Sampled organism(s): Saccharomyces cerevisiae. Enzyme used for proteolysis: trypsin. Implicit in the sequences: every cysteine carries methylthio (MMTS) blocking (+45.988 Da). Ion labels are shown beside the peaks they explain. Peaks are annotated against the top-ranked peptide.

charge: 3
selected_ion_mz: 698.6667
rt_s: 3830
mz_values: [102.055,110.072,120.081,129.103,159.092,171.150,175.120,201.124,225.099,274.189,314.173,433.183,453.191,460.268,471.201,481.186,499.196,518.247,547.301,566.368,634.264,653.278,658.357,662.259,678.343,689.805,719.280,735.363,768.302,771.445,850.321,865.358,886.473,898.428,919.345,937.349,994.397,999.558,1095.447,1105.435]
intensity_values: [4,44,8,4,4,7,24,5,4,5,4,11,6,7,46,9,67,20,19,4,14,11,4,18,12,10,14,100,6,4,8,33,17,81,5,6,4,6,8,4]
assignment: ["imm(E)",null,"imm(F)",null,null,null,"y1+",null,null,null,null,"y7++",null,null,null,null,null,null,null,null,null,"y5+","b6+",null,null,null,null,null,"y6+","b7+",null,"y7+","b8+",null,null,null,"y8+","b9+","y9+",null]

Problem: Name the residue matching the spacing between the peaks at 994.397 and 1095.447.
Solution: The observed gap, 101.050, agrees with the residue mass of threonine (T), 101.048.

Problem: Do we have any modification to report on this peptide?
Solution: Negative.

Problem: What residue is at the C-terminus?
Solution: The residue is arginine (R).

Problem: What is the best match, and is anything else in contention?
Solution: KPEGVFLDITEPDSIECR (confident)

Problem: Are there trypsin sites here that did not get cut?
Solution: None present.

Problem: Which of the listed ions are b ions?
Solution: b6, b7, b8 and b9.